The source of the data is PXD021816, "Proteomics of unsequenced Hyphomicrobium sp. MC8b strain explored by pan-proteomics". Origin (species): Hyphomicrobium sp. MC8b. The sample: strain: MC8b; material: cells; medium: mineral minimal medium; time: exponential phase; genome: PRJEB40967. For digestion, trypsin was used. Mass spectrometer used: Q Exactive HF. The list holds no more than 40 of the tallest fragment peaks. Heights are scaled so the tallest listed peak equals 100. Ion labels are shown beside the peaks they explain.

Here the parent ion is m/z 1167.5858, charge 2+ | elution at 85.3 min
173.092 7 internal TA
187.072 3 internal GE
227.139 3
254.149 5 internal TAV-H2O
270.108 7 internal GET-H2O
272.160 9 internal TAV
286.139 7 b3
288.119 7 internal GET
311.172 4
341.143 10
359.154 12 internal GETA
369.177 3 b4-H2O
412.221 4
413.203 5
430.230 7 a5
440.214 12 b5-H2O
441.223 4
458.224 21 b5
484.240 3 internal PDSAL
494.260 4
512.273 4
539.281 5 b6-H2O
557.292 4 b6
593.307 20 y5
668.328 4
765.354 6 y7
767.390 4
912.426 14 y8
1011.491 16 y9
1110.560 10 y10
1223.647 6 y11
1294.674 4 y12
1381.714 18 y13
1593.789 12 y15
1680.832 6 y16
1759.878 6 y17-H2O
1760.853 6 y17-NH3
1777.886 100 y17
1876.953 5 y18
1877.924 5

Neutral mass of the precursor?
It comes to 2333.157 Da, via (m/z − 1.00728) × 2.

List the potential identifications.
VGETAVPSPDSALVVFGDMSSLR
Est. probability: 99%

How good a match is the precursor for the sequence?
The m/z calculates to 1167.5859, so the error is -0.1 ppm.